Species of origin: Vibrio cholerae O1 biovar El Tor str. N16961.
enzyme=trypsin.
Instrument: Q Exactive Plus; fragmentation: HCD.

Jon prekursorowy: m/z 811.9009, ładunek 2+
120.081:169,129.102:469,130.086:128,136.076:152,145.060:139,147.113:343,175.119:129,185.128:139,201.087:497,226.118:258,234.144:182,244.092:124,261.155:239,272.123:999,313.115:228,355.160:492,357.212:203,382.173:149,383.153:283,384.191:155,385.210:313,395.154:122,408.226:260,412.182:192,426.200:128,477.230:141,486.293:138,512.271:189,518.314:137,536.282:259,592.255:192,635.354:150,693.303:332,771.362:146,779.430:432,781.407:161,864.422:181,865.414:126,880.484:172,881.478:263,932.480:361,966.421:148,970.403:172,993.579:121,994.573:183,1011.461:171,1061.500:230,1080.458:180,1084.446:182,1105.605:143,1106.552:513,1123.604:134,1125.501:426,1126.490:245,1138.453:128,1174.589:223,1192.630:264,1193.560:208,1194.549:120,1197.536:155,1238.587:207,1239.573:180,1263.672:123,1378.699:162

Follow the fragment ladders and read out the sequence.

At charge 2+, a precursor m/z of 811.9009 gives a neutral mass of 1621.787 Da.

y-ion series, C-terminus onward, starting at 19.018 (water plus a proton):
y1 147.113: +128.095 = K
y2 261.155: +114.042 = N
y3 408.226: +147.071 = F
y4 536.282: +128.056 = Q
y5 635.354: +99.072 = V
y7 864.422: +229.068 = a gap (could be D + N, in either order)
y8 1011.461: +147.039 = M(+15.99)
y9 1125.501: +114.040 = N
y10 1238.587: +113.086 = L/I
Remainder from the last y ion to MH+: 384.21 = a gap that this step does not resolve

b series, read from the N-terminus, beginning at a proton (1.007):
b2 201.087: +200.080 = a gap (could be A + E, or C + P, in either order)
b3 272.123: +71.036 = A
b4 385.210: +113.087 = L/I

Sequence with mass gaps: (200.080 Da)ALLNM(ox)(229.068 Da)VQFNK. Each L may be isoleucine.

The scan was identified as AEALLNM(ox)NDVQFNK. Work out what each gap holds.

The gap of 200.080 is AE, calculated 200.080.
The gap of 229.068 is ND, calculated 229.070.
Total: 1621.777 Da calculated, 1621.787 Da from the precursor.

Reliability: very likely, 90%
Peak labels: b3 at 272.123, b2 at 201.087, y1-H2O at 129.102, y9 at 1125.501, y1 at 147.113, b4 at 385.210, y3 at 408.226, y4 at 536.282, y2 at 261.155, y9-CH4SO at 1061.500, y10-CH4SO at 1174.589, y10 at 1238.587, a4 at 357.212, y7 at 864.422, y8 at 1011.461, Imm-F at 120.081, y5 at 635.354, y1-NH3 at 130.086